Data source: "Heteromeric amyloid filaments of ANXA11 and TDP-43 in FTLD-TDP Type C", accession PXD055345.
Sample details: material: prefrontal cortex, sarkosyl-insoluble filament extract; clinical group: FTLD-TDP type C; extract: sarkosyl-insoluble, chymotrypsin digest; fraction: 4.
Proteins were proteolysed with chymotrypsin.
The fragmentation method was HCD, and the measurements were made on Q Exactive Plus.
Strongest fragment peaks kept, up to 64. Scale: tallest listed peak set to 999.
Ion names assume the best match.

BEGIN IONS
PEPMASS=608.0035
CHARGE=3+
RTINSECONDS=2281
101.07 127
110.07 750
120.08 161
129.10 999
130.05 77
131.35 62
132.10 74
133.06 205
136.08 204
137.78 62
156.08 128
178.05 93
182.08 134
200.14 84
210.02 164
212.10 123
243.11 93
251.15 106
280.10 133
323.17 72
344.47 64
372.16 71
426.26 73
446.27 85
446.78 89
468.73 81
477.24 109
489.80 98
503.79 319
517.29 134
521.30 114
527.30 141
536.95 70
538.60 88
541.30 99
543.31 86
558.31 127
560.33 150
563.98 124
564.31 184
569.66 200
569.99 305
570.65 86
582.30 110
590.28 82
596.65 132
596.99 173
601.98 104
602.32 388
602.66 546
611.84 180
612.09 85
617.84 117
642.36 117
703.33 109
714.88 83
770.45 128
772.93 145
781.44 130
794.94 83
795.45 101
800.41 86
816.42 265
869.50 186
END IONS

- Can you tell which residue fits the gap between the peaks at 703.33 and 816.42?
  The distance between the peaks is 113.09, which fits the residue mass of leucine or isoleucine (L/I), 113.08.

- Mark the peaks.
  133.06: y1, 703.33: y6, 816.42: y7, 477.24: y8^2+, 569.66: y15^3+, 642.36: b6, 770.45: b7, 869.50: b8, 503.79: b9^2+, 560.33: b10^2+, 617.84: b11^2+, 781.44: b14^2+, 243.11: y2-H2O, 372.16: y3-NH3, 468.73: y8-NH3^2+, 426.26: b8-H2O^2+, 772.93: b14-NH3^2+, 602.32: precursor-NH3^3+, 101.07: imm. Q, 110.07: imm. H, 569.99: y15^3+ isotope, 602.66: precursor-NH3^3+ isotope

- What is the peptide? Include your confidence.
    DGSRLIKVHLDKAQQN - 99%